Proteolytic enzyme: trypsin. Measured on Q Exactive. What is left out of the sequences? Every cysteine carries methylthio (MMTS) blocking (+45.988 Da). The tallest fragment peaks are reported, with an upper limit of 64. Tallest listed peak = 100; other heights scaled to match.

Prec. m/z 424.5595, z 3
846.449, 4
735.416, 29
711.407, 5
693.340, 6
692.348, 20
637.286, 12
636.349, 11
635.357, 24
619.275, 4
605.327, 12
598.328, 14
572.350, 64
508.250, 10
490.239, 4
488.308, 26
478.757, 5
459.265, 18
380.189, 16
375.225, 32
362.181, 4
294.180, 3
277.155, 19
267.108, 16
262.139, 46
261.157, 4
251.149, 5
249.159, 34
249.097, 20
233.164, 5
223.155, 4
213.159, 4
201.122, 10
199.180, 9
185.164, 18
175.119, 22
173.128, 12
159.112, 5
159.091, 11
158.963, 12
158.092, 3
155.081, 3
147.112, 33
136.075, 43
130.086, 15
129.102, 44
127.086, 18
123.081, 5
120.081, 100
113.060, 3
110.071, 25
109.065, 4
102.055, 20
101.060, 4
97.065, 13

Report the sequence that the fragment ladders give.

The precursor at m/z 424.5595 with charge 3+ has a neutral mass of 1270.657 Da.

Stepping through the y ions from the C-terminus, beginning from water plus a proton (19.018):
y1 147.112: +128.094 = K
y2 262.139: +115.027 = D
y3 375.225: +113.086 = L/I
y4 488.308: +113.083 = L/I
Step from the last y ion to MH+: 783.36 = residues left unassigned

b ladder from the N-terminus, baseline proton = 1.007:
b2 267.108: +266.101 = a gap that may be E + H (this step gives no order)
b3 380.189: +113.081 = L/I
b4 508.250: +128.061 = Q
b5 637.286: +129.036 = E

Across the two ladders, b 637.286 to the complement of y 488.308: 147.08 = F

Result: [266.101]LQEFLLDK, incomplete where a mass is shown. I and L are not distinguished.

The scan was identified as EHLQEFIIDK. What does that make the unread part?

266.101: EH, 266.102 by calculation
Whole peptide: calculated 1270.656 Da, measured 1270.657.

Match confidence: 99%
Matched peaks: y1 147.112, y2 262.139, y3 375.225, y4 488.308, b2 267.108, b3 380.189, b4 508.250, b5 637.286, y1-H2O 129.102, y1-NH3 130.086, b2-H2O 249.097, b3-H2O 362.181, b4-H2O 490.239, b5-H2O 619.275, a1 102.055, int(HL-CO) 223.155, int(FI-CO) 233.164, int(HL) 251.149, int(FI) 261.157, imm. H 110.071, imm. F 120.081